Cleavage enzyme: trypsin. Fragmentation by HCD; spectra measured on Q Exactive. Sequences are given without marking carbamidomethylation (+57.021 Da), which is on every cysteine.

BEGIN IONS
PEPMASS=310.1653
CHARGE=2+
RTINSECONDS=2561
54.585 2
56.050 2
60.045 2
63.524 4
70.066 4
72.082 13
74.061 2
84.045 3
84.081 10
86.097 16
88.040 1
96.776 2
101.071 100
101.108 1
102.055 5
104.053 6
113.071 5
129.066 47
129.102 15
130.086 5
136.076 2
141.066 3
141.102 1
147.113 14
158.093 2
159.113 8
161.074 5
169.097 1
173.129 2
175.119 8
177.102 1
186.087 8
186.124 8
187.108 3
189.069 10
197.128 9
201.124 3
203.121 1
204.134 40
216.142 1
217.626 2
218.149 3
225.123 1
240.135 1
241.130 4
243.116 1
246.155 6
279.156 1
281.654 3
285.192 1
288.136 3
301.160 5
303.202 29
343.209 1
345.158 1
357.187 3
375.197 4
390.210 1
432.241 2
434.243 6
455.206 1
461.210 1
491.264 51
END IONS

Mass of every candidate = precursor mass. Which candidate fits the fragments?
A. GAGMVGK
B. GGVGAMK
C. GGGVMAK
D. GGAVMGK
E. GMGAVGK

Answer: A
Tally of matched b and y ions: 9 for A, 2 for B, 3 for C, 6 for D and 5 for E.

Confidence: high
Annotated peaks:
72.082  immonium V
84.081  immonium K-NH3
101.071  a2
101.108  immonium K
104.053  immonium M
129.066  b2
129.102  y1-H2O
130.086  y1-NH3
147.113  y1
158.093  a3
161.074  GM-CO internal
186.087  b3
186.124  y2-H2O
187.108  y2-NH3
189.069  GM internal
204.134  y2
217.626  y4^2+
281.654  y6^2+
285.192  y3-H2O
288.136  GMV internal
301.160  parent-H2O^2+
303.202  y3
345.158  GMVG internal
434.243  y4
455.206  b6-H2O
491.264  y5